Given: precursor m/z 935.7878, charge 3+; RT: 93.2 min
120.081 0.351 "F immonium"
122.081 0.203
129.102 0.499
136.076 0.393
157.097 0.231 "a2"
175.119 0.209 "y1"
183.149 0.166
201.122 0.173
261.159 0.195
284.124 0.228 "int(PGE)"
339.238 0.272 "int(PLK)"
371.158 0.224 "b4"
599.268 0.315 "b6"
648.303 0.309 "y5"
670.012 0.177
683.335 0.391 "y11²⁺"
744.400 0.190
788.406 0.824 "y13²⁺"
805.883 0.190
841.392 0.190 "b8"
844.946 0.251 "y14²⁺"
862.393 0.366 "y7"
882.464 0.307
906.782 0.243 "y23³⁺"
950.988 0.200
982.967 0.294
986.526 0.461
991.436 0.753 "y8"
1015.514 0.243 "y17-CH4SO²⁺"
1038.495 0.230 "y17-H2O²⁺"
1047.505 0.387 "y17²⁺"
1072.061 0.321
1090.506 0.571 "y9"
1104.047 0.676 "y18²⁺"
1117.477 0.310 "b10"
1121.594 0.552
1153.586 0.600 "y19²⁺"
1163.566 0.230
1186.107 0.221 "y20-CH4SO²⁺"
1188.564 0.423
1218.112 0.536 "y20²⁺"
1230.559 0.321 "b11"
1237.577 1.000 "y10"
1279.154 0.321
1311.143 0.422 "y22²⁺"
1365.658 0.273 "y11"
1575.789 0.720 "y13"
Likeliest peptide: SPGEEVIEM[+15.9949]EIPLKFVEVDEEQSR (confidence 0.99)
Elemental formula: C121H193N29O45S | Source protein: Small ribosomal subunit protein bS1c (KIW84_014467, A0A9D5BN94) | Measured neutral mass: 2804.342 Da | Order taken from the database: G3-E4, M9-E10, P12-L13, V18-D19, E20-S23

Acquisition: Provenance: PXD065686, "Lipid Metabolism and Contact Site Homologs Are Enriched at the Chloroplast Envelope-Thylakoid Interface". The sample was prepared from Lathyrus oleraceus. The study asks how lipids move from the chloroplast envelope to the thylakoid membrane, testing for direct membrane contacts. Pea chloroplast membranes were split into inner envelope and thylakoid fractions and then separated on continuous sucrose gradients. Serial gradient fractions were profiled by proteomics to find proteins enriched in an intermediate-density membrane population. Sample details: material: chloroplast membrane fraction; extract: sucrose gradient membrane fraction, in-gel tryptic digest. Protease for the digest: trypsin. The experiment used Orbitrap Eclipse as its mass spectrometer.